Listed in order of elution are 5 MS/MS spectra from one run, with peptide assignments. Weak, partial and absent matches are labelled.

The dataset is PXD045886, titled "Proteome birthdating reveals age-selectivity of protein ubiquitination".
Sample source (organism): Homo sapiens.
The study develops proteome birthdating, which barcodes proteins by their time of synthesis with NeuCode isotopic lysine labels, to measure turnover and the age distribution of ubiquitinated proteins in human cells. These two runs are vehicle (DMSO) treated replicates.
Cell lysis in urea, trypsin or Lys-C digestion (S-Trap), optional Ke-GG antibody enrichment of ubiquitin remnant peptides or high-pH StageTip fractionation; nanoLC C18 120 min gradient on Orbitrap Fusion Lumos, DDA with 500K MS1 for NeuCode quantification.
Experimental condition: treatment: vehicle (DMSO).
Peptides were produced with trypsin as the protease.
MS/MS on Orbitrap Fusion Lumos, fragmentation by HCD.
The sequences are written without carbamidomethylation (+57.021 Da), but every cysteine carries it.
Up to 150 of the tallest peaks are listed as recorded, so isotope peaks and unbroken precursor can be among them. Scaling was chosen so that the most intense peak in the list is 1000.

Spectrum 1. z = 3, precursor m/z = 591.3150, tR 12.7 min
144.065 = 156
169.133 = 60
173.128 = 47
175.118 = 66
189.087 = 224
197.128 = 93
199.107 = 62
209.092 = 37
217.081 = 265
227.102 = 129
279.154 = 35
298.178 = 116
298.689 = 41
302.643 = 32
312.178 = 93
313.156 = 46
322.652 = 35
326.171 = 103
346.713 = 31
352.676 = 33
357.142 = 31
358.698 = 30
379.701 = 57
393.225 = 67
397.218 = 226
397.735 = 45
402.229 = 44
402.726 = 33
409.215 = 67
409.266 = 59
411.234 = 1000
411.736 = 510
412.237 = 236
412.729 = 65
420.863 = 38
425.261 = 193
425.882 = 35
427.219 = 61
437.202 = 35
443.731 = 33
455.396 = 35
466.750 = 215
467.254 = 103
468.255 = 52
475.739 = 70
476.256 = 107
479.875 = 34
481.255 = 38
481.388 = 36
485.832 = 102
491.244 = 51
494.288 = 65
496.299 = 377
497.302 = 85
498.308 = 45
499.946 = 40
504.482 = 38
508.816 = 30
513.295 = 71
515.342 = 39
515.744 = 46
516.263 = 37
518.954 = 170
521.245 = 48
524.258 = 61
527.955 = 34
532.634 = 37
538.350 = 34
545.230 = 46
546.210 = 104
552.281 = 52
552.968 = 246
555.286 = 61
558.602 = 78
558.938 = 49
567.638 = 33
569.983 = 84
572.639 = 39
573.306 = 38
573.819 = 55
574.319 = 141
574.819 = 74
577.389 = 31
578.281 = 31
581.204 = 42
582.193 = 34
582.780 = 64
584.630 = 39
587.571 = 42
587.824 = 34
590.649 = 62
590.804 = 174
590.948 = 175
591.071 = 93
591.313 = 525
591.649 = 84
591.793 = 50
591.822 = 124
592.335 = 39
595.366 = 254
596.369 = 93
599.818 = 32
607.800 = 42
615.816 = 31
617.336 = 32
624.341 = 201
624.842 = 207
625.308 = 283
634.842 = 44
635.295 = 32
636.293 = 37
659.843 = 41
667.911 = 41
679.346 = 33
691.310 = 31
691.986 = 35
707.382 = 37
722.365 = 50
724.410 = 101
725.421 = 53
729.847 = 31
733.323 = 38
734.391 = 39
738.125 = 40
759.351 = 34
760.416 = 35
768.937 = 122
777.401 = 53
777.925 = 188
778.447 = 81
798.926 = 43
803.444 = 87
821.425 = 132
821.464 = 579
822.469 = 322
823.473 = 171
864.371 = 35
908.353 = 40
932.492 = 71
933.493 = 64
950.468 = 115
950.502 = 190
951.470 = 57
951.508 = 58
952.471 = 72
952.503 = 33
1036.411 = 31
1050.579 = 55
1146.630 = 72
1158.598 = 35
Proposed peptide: unassigned

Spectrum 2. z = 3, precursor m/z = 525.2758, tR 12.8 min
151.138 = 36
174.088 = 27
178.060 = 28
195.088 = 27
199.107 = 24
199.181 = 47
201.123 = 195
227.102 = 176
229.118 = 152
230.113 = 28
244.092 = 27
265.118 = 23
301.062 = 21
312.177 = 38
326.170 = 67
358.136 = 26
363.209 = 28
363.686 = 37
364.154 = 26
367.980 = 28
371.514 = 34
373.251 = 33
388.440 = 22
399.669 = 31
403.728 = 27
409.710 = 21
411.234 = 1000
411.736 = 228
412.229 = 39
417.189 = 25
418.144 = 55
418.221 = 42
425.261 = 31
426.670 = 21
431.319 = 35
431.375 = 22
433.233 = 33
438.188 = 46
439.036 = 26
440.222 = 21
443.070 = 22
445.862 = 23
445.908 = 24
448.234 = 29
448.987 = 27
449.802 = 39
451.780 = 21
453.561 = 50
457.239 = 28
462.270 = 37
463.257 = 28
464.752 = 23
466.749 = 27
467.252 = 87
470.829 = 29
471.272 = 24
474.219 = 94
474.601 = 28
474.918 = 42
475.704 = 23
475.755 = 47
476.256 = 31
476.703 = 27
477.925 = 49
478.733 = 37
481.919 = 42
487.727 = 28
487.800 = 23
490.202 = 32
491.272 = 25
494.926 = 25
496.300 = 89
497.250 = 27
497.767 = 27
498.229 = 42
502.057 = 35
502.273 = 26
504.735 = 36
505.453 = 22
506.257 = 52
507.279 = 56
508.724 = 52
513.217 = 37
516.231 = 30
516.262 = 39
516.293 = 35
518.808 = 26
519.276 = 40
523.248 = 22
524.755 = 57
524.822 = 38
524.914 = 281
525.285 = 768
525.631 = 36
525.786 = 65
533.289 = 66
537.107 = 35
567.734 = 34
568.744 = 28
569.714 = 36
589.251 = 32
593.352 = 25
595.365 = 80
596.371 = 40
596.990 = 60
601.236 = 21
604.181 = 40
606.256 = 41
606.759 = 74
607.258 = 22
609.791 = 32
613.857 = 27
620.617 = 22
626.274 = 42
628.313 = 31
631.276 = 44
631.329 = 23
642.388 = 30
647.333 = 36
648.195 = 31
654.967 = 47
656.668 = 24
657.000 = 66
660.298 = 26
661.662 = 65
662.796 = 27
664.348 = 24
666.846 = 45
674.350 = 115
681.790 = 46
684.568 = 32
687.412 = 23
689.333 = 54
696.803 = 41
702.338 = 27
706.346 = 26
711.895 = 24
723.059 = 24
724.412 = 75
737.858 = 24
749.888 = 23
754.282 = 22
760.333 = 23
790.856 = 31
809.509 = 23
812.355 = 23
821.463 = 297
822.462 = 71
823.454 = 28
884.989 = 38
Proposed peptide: unassigned

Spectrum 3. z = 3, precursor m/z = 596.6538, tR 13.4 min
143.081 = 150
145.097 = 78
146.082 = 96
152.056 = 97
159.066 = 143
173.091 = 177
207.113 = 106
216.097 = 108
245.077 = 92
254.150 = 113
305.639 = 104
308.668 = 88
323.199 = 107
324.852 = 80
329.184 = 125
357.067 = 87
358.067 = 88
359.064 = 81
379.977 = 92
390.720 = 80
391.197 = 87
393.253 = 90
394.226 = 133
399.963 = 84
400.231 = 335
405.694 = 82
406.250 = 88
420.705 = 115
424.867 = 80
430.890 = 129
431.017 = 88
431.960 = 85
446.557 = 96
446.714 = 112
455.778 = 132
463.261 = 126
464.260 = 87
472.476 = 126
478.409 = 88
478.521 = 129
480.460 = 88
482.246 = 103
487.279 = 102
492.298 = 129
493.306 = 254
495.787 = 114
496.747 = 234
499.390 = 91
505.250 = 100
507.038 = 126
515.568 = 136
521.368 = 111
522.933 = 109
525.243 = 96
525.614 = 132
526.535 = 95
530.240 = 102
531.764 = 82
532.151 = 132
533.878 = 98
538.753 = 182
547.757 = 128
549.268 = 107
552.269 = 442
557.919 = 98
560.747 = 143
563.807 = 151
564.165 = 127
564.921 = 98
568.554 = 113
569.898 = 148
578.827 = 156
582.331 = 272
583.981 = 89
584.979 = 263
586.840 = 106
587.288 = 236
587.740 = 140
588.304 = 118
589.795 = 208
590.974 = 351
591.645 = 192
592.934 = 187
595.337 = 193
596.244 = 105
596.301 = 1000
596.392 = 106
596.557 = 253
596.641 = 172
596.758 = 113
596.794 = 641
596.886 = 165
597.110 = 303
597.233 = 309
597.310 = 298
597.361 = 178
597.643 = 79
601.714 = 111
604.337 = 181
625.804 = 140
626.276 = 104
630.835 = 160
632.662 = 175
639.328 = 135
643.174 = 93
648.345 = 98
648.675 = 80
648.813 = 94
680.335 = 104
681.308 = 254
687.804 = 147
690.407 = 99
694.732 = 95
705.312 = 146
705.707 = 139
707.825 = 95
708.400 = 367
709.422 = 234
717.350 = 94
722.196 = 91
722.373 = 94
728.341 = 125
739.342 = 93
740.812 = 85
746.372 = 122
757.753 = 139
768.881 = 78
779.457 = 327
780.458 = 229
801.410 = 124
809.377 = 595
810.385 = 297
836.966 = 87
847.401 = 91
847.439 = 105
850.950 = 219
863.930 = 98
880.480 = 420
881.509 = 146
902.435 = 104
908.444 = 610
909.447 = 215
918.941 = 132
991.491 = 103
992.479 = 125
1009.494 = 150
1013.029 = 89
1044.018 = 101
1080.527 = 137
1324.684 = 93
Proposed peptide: not identified

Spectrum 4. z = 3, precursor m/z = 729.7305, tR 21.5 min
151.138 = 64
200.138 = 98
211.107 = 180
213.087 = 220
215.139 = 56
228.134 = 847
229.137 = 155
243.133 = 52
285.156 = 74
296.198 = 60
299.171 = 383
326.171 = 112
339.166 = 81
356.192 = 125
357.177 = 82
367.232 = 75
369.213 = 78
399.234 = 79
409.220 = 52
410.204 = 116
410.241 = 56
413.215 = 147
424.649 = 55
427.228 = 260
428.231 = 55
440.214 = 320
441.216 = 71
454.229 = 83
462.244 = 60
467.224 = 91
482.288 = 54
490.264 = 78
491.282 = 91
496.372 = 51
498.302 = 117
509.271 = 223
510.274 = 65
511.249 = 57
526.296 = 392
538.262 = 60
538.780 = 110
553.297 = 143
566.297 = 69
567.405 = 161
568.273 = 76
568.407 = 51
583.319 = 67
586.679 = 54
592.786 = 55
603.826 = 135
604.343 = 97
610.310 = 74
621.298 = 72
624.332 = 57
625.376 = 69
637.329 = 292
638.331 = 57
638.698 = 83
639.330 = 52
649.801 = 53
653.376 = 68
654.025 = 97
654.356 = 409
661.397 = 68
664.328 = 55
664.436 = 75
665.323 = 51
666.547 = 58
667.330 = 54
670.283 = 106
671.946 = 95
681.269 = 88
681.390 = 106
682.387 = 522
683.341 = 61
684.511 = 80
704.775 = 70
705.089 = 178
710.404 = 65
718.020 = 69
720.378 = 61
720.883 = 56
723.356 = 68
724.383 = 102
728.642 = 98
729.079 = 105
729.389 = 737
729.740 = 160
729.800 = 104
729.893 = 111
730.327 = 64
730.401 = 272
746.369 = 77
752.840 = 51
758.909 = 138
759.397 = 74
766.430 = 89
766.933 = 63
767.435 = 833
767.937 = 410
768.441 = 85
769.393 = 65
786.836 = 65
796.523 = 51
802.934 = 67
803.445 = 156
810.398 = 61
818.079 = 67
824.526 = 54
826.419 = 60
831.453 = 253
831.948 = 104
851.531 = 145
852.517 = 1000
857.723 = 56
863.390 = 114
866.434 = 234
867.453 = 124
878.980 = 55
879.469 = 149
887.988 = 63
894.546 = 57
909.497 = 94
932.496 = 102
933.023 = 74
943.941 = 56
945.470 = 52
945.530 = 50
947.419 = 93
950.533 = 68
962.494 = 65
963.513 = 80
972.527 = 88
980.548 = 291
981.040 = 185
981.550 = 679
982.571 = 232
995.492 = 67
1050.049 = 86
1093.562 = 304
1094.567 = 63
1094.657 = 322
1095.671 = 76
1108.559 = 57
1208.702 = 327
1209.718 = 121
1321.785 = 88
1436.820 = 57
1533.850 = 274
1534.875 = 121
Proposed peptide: VGAAGAVRWVRGGQPLPHDSR selected as M+1, probability 55%
Fragment annotation:
y11++: 610.31
b3: 228.13
b4: 299.17
b5: 356.19
b6: 427.23
b7: 526.30
b6-H2O: 409.22
a3: 200.14
a6: 399.23
a7: 498.30
prec+++: 729.39
b3 M+1: 229.14
b6 M+1: 428.23

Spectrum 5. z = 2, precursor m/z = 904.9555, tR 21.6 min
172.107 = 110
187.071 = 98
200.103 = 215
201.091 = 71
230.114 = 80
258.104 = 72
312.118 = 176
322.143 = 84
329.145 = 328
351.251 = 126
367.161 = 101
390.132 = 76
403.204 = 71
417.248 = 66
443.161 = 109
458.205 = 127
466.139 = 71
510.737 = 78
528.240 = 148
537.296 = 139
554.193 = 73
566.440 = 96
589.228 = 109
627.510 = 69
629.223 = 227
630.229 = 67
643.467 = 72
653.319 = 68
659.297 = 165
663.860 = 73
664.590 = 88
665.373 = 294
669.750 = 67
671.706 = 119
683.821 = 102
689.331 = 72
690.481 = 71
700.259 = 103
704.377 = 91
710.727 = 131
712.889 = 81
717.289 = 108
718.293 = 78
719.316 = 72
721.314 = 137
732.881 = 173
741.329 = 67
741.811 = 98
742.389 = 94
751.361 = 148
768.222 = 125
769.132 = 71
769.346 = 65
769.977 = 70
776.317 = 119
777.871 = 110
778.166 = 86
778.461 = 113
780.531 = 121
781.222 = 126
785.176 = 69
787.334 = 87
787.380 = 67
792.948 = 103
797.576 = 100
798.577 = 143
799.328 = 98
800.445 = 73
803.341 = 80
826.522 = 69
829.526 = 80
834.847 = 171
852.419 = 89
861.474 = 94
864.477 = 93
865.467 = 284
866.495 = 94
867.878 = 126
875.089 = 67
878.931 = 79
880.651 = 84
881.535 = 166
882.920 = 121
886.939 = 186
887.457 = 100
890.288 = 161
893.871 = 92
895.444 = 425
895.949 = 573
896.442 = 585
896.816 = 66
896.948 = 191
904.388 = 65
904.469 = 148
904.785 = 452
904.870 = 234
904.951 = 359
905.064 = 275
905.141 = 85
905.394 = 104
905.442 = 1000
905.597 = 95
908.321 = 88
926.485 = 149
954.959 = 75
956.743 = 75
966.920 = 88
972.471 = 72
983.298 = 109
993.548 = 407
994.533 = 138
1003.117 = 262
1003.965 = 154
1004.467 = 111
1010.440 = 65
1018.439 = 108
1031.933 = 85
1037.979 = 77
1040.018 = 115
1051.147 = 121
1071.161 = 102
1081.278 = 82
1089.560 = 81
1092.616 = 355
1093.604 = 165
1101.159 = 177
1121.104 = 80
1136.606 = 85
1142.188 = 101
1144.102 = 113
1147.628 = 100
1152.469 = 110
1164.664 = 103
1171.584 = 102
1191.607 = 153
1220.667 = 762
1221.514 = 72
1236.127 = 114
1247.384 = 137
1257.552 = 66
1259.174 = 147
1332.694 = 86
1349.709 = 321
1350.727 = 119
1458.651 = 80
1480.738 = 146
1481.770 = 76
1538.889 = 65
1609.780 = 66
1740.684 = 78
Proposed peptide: QAEMEGAVQSIQGELSK(+4), probability 98%
Mods: a SILAC label on K17; Theoretical neutral mass: 1807.8924 Da; Protein match: Caveolae-associated protein 1 (CAVIN1, Q6NZI2)
Fragment annotation:
y3: 351.25
y6: 665.37
y7: 778.46
y9: 993.55
y10: 1092.62
y12: 1220.67
y13: 1349.71
y14: 1480.74
y15: 1609.78
b2: 200.10
b3: 329.15
b5: 589.23
b7: 717.29
b14: 1458.65
y13-NH3: 1332.69
b3-NH3: 312.12
b4-NH3: 443.16
b6-NH3: 629.22
b7-NH3: 700.26
b8-NH3: 799.33
a2: 172.11
prec-H2O++: 895.95
prec++: 904.95
internal EME: 390.13
b6-NH3 M+1: 630.23
b7 M+1: 718.29